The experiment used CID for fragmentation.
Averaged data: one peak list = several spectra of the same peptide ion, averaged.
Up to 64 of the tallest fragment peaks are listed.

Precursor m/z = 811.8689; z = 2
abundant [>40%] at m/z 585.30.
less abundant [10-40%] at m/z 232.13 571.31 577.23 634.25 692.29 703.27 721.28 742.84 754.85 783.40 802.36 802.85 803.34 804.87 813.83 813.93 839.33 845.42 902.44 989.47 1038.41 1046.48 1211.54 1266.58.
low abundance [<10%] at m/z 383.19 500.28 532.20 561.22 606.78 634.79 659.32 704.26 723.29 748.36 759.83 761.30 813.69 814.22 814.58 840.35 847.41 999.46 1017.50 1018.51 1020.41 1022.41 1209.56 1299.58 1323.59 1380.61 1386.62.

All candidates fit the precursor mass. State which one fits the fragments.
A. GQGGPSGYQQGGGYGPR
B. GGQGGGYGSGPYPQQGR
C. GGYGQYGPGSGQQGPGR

Option B. Ion matches (b and y): 2 for A, 16 for B and 2 for C.

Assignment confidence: firm
Peak identities:
y5: 585.30
y10: 1046.48
y8: 902.44
precursor-NH3(2+): 803.34
precursor-H2O(2+): 802.85
b12: 1038.41
y9: 989.47
y7: 845.42
y12: 1266.58
b9-H2O: 703.27
y15(2+): 754.85
b7: 577.23
b9: 721.28
y2: 232.13
b8: 634.25
y11: 1209.56
b9-NH3: 704.26
y14: 1380.61
b12-H2O: 1020.41
y6: 748.36
y13: 1323.59